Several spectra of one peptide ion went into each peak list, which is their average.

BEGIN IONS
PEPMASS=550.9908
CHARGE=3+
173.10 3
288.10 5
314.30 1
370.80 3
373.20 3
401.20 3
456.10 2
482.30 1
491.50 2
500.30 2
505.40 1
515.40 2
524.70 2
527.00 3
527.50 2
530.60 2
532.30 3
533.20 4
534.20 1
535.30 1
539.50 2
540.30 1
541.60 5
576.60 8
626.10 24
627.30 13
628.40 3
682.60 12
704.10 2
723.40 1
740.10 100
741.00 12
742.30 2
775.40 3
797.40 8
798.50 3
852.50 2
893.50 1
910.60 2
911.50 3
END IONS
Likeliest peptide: TADIVVAAIGIPHFVK, secure
Molecular formula: C78H127N19O20; Calculated monoisotopic mass: 1649.9505 Da; Intensity explained: 79%; Bond coverage: 9 of 15; Order not shown by the fragments: A7-I9, P12-K16
Marked peaks:
m/z 173.10: b2
m/z 288.10: b3
m/z 370.80: y6^2
m/z 373.20: a4
m/z 401.20: b4
m/z 500.30: b5
m/z 527.00: y10^2
m/z 576.60: y11^2
m/z 626.10: y12^2
m/z 627.30: y5
m/z 628.40: y5 isotope
m/z 682.60: y13^2
m/z 740.10: y14^2
m/z 775.40: y15^2
m/z 797.40: y7
m/z 798.50: y7 isotope
m/z 911.50: b10

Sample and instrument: Species sampled: Schizosaccharomyces pombe. Fragment ions were generated by CID. Fragment masses are of low resolution, good to about 0.5 m/z.